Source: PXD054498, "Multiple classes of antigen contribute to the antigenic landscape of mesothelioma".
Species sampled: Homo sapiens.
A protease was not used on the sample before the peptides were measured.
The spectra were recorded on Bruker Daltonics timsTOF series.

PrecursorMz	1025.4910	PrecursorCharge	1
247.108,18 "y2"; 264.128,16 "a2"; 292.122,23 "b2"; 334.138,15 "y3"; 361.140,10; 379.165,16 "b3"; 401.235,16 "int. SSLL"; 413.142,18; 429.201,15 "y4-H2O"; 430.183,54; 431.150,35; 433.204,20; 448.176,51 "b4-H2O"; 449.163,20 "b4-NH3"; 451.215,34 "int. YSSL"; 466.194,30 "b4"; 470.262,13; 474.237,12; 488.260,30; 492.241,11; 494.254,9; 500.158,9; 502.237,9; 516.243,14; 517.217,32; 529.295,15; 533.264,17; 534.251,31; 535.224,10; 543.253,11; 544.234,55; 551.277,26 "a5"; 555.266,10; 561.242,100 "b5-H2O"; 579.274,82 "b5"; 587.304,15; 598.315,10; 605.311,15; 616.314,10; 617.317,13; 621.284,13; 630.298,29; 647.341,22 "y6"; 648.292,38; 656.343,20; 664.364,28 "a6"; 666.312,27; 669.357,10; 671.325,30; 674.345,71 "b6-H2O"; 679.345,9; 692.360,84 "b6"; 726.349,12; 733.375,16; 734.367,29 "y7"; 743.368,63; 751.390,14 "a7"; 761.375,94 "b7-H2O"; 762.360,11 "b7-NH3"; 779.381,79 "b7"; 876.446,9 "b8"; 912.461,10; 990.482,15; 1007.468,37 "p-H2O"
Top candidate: QYSSLLSPM
Conf.: 0.99
Modifications: none; Chemical formula: C45H72N10O15S; Theoretical neutral mass: 1024.4899 Da; Error: -6.1 ppm; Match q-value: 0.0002; Source protein: T-complex protein 1 subunit delta (CCT4, P50991); Location: 178-186; Stretches of unproven order: Q1-Y2